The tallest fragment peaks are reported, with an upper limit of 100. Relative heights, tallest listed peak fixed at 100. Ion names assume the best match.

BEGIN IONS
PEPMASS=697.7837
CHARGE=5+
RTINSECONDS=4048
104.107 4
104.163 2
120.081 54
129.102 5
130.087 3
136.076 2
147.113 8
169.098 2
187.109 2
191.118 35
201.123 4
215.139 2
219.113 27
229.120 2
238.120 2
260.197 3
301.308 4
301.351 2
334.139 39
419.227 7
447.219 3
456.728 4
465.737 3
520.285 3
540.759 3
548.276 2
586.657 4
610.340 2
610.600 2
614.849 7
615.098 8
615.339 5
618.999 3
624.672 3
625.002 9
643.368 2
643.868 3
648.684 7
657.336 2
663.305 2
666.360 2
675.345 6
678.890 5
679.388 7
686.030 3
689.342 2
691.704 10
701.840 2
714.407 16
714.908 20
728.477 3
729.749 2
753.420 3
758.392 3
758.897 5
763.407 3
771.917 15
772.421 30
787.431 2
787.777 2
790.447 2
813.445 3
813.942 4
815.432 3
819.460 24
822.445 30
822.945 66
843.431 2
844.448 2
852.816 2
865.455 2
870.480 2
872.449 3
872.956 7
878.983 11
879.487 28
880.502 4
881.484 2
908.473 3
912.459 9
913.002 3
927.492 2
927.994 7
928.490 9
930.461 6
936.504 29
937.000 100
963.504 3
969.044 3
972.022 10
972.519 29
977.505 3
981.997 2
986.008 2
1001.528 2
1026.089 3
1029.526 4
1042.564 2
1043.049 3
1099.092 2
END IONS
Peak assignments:
ion	m/z
y1	147.113
y2	260.197
y13²⁺	678.890
y18²⁺	969.044
y20³⁺	729.749
y21³⁺	753.420
y23³⁺	819.460
y25³⁺	881.484
b7	675.345
b9	843.431
b10	930.461
b10²⁺	465.737
b11	1029.526
b23³⁺	758.392
y1-H2O	129.102
y1-NH3	130.087
b7-H2O	657.336
b10-H2O	912.459
b10-H2O²⁺	456.728
b17-H2O²⁺	822.445
b17-NH3²⁺	822.945
a9	815.432
PTAHL internal	520.285
y13²⁺+i	679.388
Best candidate: AASRTTSPASVPTAHLIHQTTGSRSLEPSGILLK - fairly high, 90%
Modified residues: none
Precursor mass error: +0.7 ppm
Cleavages seen: 11 of 33
Source protein: Rho GTPase-activating protein 21 (Arhgap21, Q6DFV3)
Position in protein: 309-342

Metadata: Derived from Mus musculus. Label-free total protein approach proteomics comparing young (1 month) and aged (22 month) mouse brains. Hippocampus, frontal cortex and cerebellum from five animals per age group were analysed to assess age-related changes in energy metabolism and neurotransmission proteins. The sample: strain: C57BL/10J; extract: SDS lysate, MED FASP LysC and trypsin digest. Digestion: trypsin. Instrument = Q Exactive HF; fragmentation = HCD.